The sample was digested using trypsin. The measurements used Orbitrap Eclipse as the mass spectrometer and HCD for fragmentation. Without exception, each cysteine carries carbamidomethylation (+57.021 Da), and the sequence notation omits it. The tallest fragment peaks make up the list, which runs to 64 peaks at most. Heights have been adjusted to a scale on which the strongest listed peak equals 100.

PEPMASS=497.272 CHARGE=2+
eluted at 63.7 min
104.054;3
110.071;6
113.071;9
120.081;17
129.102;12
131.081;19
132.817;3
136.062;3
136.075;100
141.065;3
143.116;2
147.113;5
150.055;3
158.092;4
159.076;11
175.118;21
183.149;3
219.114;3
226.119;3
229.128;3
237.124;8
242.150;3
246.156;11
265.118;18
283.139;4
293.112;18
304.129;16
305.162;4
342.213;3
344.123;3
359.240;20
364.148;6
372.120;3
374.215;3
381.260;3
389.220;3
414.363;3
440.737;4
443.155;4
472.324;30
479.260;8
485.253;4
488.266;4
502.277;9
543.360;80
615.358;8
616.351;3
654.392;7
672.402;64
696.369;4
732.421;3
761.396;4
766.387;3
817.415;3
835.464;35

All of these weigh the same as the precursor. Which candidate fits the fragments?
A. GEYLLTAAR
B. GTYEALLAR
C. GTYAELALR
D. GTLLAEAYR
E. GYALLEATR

Choice B (GTYEALLAR). Ion matches (b and y): 2 for A, 8 for B, 6 for C, 3 for D and 1 for E.

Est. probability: 99%
Fragment ions: 175.118: y1; 246.156: y2; 359.240: y3; 472.324: y4; 543.360: y5; 672.402: y6; 835.464: y7; 159.076: b2; 158.092: y1-NH3; 229.128: y2-NH3; 342.213: y3-NH3; 654.392: y6-H2O; 141.065: b2-H2O; 304.129: b3-H2O; 131.081: a2; 488.266: p-H2O 2+; 237.124: int(TY-CO); 265.118: int(TY); 293.112: int(YE); 364.148: int(YEA); 136.075: imm. Y
Probable second peptide in the scan: HEVLPANLIQAQR, 3+, precursor 496.95. Ions: 374.215: y3; 479.260: b4; 615.358: y5; 761.396: b7